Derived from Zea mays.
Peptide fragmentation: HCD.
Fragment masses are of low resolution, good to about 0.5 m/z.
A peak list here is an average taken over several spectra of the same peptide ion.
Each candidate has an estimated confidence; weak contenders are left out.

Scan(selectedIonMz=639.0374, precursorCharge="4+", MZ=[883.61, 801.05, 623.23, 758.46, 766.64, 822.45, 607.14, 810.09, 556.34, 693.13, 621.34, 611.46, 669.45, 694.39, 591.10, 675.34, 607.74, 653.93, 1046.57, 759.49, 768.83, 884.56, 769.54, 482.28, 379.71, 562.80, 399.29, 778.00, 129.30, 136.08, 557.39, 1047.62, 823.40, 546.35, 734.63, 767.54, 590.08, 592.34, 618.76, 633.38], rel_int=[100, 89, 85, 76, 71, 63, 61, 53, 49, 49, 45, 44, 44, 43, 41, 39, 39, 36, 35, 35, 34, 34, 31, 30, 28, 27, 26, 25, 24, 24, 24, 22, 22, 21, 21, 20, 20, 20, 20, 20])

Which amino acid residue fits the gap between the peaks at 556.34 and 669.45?
Spacing 113.11 -> leucine or isoleucine (L/I), residue mass 113.08.

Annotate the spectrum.
399.29 y3 +SHR
546.35 y4 +M[Oxidation]
675.34 y5 +E
822.45 y6 +M[Oxidation]
556.34 b5
669.45 b6 +L
883.61 b8 +VD
1046.57 b9 +Y
693.13 b13++
766.64 b14++ +M[Oxidation]
810.09 b15++ +S
801.05 b15-H2O++
129.30 a1
136.08 Imm-Y
557.39 b5 M+1
823.40 y6 M+1
884.56 b8 M+1
1047.62 b9 M+1

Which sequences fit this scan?
RAQAELVDYHGSGM[Oxidation]SIM[Oxidation]EM[Oxidation]SHR
Certainty: 99%
Also possible: none in contention